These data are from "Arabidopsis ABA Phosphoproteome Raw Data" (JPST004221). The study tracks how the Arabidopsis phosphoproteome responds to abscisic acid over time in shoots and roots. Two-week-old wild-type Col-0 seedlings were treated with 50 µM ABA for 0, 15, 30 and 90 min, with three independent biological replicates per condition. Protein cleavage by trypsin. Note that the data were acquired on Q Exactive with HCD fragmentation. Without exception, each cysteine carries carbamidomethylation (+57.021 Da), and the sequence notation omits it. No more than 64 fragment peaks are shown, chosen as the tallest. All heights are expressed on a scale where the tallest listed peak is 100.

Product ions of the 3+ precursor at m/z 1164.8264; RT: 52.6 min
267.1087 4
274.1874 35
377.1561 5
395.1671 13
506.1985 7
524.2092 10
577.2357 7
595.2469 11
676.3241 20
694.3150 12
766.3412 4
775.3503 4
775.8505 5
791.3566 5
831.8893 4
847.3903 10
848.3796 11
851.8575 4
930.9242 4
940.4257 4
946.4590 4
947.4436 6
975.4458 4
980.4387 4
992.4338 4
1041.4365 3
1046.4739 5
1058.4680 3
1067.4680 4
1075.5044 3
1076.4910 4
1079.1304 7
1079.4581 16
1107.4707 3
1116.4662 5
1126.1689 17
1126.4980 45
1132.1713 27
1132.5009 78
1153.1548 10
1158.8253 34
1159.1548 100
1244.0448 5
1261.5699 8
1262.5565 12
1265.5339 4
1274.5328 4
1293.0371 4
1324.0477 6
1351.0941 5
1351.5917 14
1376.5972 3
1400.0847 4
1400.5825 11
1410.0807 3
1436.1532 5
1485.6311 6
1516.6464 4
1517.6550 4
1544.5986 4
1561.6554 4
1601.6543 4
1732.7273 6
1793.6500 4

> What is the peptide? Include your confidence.
EQHEAVSQATTTEHLSEAS(+79.97)DGEEVGNGETDVR (probable, 90%) / EQHEAVSQATTTEHLS(+79.97)EASDGEEVGNGETDVR (outside chance, 10%)
Localization is not certain.

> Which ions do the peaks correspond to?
{"int. HE": 267.1087, "y2": 274.1874, "b3-H2O": 377.1561, "b3": 395.1671, "b4-H2O": 506.1985, "b4": 524.2092, "b5-H2O": 577.2357, "b5": 595.2469, "y6": 676.3241, "b6": 694.3150, "b14-H2O++": 766.3412, "b14++": 775.3503, "b14++ iso1": 775.8505, "b15++": 831.8893, "y8": 847.3903, "b17-H2O++": 930.9242, "y9": 946.4590, "b18++": 975.4458, "b9": 980.4387, "y10-NH3": 1058.4680, "b20-H3PO4++": 1067.4680, "y10": 1075.5044, "y30+++": 1079.1304, "y30+++ iso1": 1079.4581, "b20++": 1116.4662, "precursor-H3PO4+++": 1132.1713, "precursor-H3PO4+++ iso1": 1132.5009, "precursor-H2O+++": 1158.8253, "precursor-NH3+++": 1159.1548, "y12": 1261.5699, "y26-H3PO4++": 1351.0941, "y26-H3PO4++ iso1": 1351.5917, "y13": 1376.5972, "y26++": 1400.0847, "y26++ iso1": 1400.5825, "y28-H3PO4++": 1436.1532, "y15-H3PO4": 1516.6464, "y15-H3PO4 iso1": 1517.6550, "y17-H3PO4": 1732.7273}